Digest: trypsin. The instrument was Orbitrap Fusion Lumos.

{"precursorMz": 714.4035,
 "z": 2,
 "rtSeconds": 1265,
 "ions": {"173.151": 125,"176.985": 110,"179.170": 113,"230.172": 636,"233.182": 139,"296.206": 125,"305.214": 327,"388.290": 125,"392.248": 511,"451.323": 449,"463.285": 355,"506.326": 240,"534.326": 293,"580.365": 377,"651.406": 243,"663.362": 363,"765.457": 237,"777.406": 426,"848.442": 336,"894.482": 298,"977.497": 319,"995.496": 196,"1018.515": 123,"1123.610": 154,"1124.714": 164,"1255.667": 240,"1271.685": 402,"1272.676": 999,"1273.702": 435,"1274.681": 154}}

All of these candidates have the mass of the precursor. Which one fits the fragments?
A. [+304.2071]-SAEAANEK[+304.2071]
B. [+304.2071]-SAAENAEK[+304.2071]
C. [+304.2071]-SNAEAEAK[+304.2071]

B.

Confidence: 99%
Fragment annotation: 392.248 [b1]; 451.323 [y1]; 777.406 [b5]; 580.365 [y2]; 663.362 [b4]; 463.285 [b2]; 848.442 [b6]; 305.214 [intact tag]; 977.497 [b7]; 894.482 [y5]; 534.326 [b3]; 651.406 [y3]; 506.326 [a3]; 765.457 [y4]